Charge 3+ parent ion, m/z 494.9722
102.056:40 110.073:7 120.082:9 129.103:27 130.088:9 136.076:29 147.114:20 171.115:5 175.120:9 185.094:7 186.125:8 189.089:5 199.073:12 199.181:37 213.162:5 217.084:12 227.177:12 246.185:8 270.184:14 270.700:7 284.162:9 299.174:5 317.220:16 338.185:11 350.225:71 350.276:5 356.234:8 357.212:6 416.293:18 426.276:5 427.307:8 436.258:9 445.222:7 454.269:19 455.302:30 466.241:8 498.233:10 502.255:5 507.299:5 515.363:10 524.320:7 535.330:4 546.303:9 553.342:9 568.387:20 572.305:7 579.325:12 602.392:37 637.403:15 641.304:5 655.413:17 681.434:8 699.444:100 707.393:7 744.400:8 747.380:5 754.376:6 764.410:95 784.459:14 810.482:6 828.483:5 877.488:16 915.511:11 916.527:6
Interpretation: GKGIVLSEPSVVAVK
Probability: 0.99
Chemical formula: C67H119N17O20
Explained intensity: 62%
Backbone bonds with an ion: 12 of 14
Protein match: Cell shape-determining protein MreB (mreB, A0A4P6HS81)
Position in protein: 31-45
Order taken from the database: G1-K2, G3-I4
Explained peaks: 102.056 -> imm E, 129.103 -> y1-H2O, 130.088 -> y1-NH3, 147.114 -> y1, 171.115 -> int GI, 185.094 -> int PS, 186.125 -> b2, 189.089 -> int SE-CO, 199.073 -> int SE-H2O, 213.162 -> int IV, 217.084 -> int SE, 246.185 -> y2, 270.184 -> int GIV, 284.162 -> int PSV, 317.220 -> y3, 350.225 -> y7²⁺, 356.234 -> b4, 357.212 -> int SVVA, 416.293 -> y4, 427.307 -> a5, 454.269 -> int PSVVA, 455.302 -> b5, 515.363 -> y5, 553.342 -> int PSVVAV, 568.387 -> b6, 602.392 -> y6, 637.403 -> b7-H2O, 655.413 -> b7, 681.434 -> y7-H2O, 699.444 -> y7, 784.459 -> b8, 810.482 -> y8-H2O, 828.483 -> y8, 915.511 -> y9
Likely co-fragmented peptide: LLGQLQYR, charge 2, m/z 495.79; its peaks: 175.120 -> y1, 227.177 -> b2, 338.185 -> y2, 466.241 -> y3, 579.325 -> y4, 707.393 -> y5, 764.410 -> y6, 877.488 -> y7

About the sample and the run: Experimental condition: material: cells; genotype: wild type; treatment: electron donor: ethanol; dose: 20 mM; medium: sulfate basal medium with cobalt and vitamin B12; time: mid-exponential phase. The proteins were cleaved with trypsin. The spectra come from Orbitrap Exploris 480, and fragmentation was by HCD.